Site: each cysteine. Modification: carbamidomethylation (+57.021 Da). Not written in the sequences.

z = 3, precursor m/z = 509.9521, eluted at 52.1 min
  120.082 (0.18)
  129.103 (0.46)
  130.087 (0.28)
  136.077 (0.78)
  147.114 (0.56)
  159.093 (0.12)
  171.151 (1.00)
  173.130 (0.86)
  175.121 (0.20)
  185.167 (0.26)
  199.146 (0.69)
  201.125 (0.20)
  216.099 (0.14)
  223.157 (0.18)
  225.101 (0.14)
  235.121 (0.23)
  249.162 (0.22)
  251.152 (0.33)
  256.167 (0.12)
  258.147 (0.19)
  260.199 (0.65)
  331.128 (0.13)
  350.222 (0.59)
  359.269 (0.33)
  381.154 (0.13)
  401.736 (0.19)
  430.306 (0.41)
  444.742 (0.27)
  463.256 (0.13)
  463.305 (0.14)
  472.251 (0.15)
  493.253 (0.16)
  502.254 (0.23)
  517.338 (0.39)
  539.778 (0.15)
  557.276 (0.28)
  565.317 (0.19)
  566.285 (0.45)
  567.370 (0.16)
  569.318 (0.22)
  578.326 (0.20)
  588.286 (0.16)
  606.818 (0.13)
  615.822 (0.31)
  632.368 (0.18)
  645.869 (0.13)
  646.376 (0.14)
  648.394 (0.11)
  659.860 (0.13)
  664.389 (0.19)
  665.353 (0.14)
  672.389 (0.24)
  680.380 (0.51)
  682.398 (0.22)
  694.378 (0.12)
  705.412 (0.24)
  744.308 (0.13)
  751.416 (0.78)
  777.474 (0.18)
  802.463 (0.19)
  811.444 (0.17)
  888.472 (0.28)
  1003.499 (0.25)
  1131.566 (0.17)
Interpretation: VVVVGAN(deam)HAGTSFIR - secure
Molecular formula: C68H110N20O20
Precursor mass error: +9.1 ppm
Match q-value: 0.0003
Order not fixed by the main ion series: G5-A6, G10-I14
Peak annotations: y1 175.121, y6 680.380, y7 751.416, y8 888.472, y8^2+ 444.742, y9 1003.499, y9^2+ 502.254, y11 1131.566, y11^2+ 566.285, y12^2+ 615.822, y13^2+ 665.353, b2 199.146, y9-18^2+ 493.253, y11-18^2+ 557.276, y12-18^2+ 606.818, a2 171.151, internal-VVG 256.167, internal-GAN(deam)H 381.154, immonium F 120.082

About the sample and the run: Enzyme: trypsin. How were the spectra acquired? On Orbitrap Fusion Lumos, using HCD.